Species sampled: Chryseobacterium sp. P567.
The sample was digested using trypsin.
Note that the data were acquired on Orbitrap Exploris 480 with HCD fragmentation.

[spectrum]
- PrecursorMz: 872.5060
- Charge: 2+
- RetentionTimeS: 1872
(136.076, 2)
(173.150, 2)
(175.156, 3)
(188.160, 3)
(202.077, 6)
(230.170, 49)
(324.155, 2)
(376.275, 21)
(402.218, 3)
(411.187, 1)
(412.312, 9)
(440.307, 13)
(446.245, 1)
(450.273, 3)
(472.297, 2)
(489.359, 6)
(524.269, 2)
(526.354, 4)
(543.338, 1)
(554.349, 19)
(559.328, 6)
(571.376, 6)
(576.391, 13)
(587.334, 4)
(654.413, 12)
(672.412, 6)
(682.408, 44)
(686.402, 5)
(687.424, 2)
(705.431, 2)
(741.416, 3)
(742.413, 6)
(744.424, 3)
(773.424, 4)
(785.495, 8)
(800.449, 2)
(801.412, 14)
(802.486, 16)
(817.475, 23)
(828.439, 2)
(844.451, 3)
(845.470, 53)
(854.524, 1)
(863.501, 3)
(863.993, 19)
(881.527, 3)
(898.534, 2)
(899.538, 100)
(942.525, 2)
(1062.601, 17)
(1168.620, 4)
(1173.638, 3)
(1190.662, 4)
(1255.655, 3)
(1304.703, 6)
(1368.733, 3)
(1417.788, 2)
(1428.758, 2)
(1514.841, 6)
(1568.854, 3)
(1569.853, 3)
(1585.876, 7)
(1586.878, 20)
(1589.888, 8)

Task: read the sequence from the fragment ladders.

The precursor appears at m/z 872.5060 with charge 2+; its neutral mass is 1742.997 Da.

y-ion series, C-terminus onward, starting at 19.018 (water plus a proton):
y1 376.275: +357.257 = K(+229.16)
y2 489.359: +113.084 = L/I
y3 576.391: +87.032 = S
y4 705.431: +129.040 = E
y5 802.486: +97.055 = P
y6 899.538: +97.052 = P
y7 1062.601: +163.063 = Y
y8 1190.662: +128.061 = Q
y9 1304.703: +114.041 = N
y10 1417.788: +113.085 = L/I
Subtracting the last y ion from MH+: 326.22 = P with the terminal +229.16

b series from the N-terminal end, starting value H+ (1.007):
b2 440.307: +439.300 = a gap consistent with L/I + P, after taking off the terminal +229.16
b3 554.349: +114.042 = N
b4 682.408: +128.059 = Q
b5 845.470: +163.062 = Y
b6 942.525: +97.055 = P
b8 1168.620: +226.095 = a gap consistent with E + P
b9 1255.655: +87.035 = S
b10 1368.733: +113.078 = L/I
(MH+ - H2O) less the final b ion: 357.26 = K(+229.16)

The matched peptide is (tmt)-PLNQYPPESLK(tmt), calculated mass 1742.997 Da. The steps do not tell L from I, so the letters chosen there are not shown by the ladders.

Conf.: 0.99
Explained peaks: 376.275 (y1), 489.359 (y2), 576.391 (y3), 705.431 (y4), 802.486 (y5), 899.538 (y6), 450.273 (y6++), 1062.601 (y7), 1190.662 (y8), 1304.703 (y9), 1417.788 (y10), 440.307 (b2), 554.349 (b3), 682.408 (b4), 845.470 (b5), 942.525 (b6), 1168.620 (b8), 1255.655 (b9), 1368.733 (b10), 687.424 (y4-H2O), 881.527 (y6-H2O), 1173.638 (y8-NH3), 828.439 (b5-NH3), 412.312 (a2), 526.354 (a3), 654.413 (a4), 817.475 (a5), 863.501 (precursor-H2O++), 863.993 (precursor-NH3++), 324.155 (internal-PPE), 411.187 (internal-PPES), 524.269 (internal-PPESL), 136.076 (immonium Y), 230.170 (tag ion)